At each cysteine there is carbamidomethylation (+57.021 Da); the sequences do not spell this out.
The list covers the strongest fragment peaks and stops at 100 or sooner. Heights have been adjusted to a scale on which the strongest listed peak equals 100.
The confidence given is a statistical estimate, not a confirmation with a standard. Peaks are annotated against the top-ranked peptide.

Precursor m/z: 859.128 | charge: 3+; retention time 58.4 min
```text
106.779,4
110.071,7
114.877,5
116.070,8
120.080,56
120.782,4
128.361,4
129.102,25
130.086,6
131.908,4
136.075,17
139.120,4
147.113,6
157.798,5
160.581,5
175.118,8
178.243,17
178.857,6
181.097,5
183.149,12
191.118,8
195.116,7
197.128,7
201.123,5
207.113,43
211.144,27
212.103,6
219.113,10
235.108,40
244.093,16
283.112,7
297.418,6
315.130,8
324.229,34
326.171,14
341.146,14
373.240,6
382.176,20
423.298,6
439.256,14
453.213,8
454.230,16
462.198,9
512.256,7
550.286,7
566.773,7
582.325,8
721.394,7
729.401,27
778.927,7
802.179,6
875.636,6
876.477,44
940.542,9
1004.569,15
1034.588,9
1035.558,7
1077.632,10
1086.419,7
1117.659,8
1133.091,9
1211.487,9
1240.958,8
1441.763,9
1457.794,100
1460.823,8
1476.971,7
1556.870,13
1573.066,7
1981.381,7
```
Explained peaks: {"y1 +R": 175.118, "y7": 876.477, "y8 +K": 1004.569, "y9 +L": 1117.659, "y12 +PNE": 1457.794, "y12(2+)": 729.401, "y13 +V": 1556.870, "y13(2+)": 778.927, "y16(2+) +PLL": 940.542, "b2 +SF": 235.108, "b3 +F": 382.176, "b4 +A": 453.213, "a2": 207.113, "internal PL-28": 183.149, "internal FA-28": 191.118, "internal VP": 197.128, "internal PL": 211.144, "internal PN": 212.103, "internal FA": 219.113, "internal QD": 244.093, "internal AQD": 315.130, "internal PLL": 324.229, "internal DPL": 326.171, "internal QDP": 341.146, "internal PLLV": 423.298, "internal DPLL": 439.256, "internal QDPL": 454.230, "internal FAQD": 462.198, "internal PNELK": 582.325, "F immonium": 120.080}
Plausible peptides: {"SFFAQDPLLVPNELKPLCALFR": "confident"}
Monoisotopic mass: 2574.3669 Da
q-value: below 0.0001
Precursor neutral mass: 2574.362 Da
Order not shown by the fragments: S1-F2, Q5-D6, P7-L9, P11-E13, P16-F21

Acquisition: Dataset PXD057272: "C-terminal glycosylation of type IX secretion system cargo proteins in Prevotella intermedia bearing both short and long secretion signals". organism=Prevotella intermedia ATCC 25611 = DSM 20706. Sample conditions: strain: ATCC 25611; medium: brain-heart infusion and tryptic soy broth with hemin, vitamin K and cysteine; time: 24 h growth. enzyme=trypsin. What were the spectra measured on? Orbitrap Fusion Lumos.